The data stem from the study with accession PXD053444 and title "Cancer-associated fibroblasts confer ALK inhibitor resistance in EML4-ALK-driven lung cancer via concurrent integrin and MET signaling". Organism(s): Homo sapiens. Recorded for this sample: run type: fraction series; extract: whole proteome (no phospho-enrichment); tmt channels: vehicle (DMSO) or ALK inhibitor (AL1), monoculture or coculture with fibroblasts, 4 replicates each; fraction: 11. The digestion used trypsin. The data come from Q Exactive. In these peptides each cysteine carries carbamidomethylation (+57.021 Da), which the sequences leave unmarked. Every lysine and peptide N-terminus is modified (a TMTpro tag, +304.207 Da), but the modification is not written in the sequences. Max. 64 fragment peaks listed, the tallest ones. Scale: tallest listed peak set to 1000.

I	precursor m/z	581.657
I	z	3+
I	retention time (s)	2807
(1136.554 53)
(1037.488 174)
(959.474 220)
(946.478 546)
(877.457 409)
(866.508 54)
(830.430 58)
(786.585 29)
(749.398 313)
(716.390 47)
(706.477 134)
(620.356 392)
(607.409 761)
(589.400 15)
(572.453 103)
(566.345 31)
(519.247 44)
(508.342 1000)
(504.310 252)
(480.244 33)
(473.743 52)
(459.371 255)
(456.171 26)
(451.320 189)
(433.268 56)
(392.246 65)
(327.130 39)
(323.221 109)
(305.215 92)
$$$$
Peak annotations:
305.215  tag ion
392.246  b1
451.320  y1
508.342  y2
589.400  y3-H2O
607.409  y3
620.356  b3
706.477  y4
749.398  b4
866.508  y5
877.457  b5
1037.488  b6
1136.554  b7
Peptide call: SLDEQCVVGK
ID confidence: 99%
Theoretical neutral mass: 1741.9530 Da; Intensity explained: 66%; Backbone bonds with an ion: 8 of 9; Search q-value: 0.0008; Protein match: Phospholipid scramblase 1 (PLSCR1, O15162); Protein positions: 249-258; Protein's organism: Homo sapiens; Measured neutral mass: 1741.949 Da